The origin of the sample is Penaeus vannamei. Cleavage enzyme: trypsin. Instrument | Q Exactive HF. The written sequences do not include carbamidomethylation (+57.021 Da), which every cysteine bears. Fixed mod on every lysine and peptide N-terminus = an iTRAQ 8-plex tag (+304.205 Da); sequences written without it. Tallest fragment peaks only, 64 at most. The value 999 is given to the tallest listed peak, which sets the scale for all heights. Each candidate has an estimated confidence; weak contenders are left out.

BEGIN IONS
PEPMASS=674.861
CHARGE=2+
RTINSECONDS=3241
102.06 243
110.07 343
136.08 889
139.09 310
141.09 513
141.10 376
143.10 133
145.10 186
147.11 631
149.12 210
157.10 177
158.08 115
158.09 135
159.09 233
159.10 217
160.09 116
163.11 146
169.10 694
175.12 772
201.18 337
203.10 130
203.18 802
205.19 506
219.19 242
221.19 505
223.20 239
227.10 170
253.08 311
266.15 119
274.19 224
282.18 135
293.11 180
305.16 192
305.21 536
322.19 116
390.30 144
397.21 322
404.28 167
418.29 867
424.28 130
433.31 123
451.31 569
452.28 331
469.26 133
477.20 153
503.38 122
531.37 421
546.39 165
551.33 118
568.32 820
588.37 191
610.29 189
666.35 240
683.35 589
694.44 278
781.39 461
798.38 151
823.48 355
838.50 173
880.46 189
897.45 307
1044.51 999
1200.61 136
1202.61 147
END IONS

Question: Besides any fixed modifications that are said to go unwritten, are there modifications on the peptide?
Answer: None to report.

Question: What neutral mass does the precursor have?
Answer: Taking the proton mass 1.00728 off the m/z and then multiplying by 2 gives 1347.707 Da.

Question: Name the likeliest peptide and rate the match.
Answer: FVDDVFFR
Assignment confidence: near certain
Alternatives: none found

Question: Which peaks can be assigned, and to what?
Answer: 158.09 = y1-NH3 | 175.12 = y1 | 305.16 = y2-NH3 | 322.19 = y2 | 424.28 = a1 | 452.28 = b1 | 469.26 = y3 | 477.20 = internal-DDVF | 568.32 = y4 | 666.35 = parent-NH3²⁺ | 683.35 = y5 | 781.39 = b4 | 798.38 = y6 | 880.46 = b5 | 897.45 = y7

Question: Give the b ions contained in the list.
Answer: b1, b4 and b5.

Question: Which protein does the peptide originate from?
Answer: Hemocyanin subunit A (C7M84_014892, A0A3R7M4L3), residues 440 to 447.